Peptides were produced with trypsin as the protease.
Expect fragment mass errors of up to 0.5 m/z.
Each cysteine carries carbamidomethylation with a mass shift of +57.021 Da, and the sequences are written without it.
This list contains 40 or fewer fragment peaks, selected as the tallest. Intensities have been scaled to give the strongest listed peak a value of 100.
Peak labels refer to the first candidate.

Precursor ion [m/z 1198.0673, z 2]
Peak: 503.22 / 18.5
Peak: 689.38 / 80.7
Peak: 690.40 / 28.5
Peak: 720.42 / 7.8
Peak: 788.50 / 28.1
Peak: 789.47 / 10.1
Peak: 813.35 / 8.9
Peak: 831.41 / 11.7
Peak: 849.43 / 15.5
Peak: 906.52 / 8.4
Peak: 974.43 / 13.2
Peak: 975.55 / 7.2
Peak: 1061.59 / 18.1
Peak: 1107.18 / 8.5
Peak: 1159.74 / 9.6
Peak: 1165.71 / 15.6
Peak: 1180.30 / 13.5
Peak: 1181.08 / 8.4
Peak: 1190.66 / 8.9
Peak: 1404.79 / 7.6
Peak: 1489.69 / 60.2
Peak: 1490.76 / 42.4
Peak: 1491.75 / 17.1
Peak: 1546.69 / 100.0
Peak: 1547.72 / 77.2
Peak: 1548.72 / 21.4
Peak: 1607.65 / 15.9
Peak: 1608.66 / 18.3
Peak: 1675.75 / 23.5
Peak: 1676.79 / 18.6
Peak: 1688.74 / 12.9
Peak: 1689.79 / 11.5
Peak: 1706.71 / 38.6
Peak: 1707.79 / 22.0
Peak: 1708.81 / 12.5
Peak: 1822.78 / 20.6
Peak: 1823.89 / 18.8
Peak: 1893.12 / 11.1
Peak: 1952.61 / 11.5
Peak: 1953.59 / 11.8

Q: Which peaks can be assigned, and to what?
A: 503.22 -> y4 | 689.38 -> y5 +W | 788.50 -> y6 +V | 974.43 -> y7 +W | 1061.59 -> y8 +S | 1190.66 -> y9 +E | 1489.69 -> y12 +PSD | 1546.69 -> y13 +G | 1675.75 -> y14 +E | 1822.78 -> y15 +F | 720.42 -> b7 | 849.43 -> b8 +E | 906.52 -> b9 +G | 1607.65 -> b15 | 1706.71 -> b16 +V | 831.41 -> b8-H2O | 1688.74 -> b16-H2O | 690.40 -> y5 isotope | 789.47 -> y6 isotope | 1490.76 -> y12 isotope | 1547.72 -> y13 isotope | 1608.66 -> b15 isotope | 1676.79 -> y14 isotope | 1689.79 -> b16-H2O isotope | 1707.79 -> b16 isotope | 1823.89 -> y15 isotope

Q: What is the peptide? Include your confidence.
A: GSSLVEFEGPSDESWVWLQSR - 99%